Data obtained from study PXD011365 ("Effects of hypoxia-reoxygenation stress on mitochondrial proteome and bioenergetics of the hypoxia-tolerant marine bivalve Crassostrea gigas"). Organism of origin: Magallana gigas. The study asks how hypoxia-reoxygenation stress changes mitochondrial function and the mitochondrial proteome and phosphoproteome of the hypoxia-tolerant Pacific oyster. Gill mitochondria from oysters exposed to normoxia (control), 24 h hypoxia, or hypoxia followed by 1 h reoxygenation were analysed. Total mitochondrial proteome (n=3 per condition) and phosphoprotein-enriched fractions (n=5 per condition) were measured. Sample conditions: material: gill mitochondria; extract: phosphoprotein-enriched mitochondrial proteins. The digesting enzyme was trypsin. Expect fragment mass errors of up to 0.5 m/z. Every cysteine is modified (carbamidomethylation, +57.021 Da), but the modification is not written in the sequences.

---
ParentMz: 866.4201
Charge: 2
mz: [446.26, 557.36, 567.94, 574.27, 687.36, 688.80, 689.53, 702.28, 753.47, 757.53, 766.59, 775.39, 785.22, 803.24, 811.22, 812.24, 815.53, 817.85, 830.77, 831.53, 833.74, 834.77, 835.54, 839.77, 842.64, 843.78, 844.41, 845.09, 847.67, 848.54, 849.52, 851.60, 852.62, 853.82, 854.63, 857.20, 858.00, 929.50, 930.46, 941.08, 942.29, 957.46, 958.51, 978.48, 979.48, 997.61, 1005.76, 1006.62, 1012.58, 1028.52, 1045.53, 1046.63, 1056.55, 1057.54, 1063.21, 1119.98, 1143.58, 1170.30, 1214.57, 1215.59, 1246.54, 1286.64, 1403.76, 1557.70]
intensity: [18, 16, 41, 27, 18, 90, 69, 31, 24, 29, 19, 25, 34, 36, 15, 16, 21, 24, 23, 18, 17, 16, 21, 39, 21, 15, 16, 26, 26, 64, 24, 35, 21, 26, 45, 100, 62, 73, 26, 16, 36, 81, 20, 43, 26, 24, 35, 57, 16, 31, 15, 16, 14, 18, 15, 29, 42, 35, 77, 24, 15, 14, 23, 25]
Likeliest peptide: AMDTVADVNQLQDGVR (99%)
Mods: none; Theoretical neutral mass: 1730.8257 Da; Error: -0.1 ppm; Intensity explained: 28%; Bonds covered: 9 of 15
Ions assigned: y4 446.26; y5 574.27; y6 687.36; a8 775.39; b8 803.24; y7 815.53; p-H2O²⁺ 857.20; y8 929.50; y8 M+1 930.46; y9 1028.52; b10 1045.53; y10 1143.58; y11 1214.57; y11 M+1 1215.59; b12 1286.64; b15 1557.70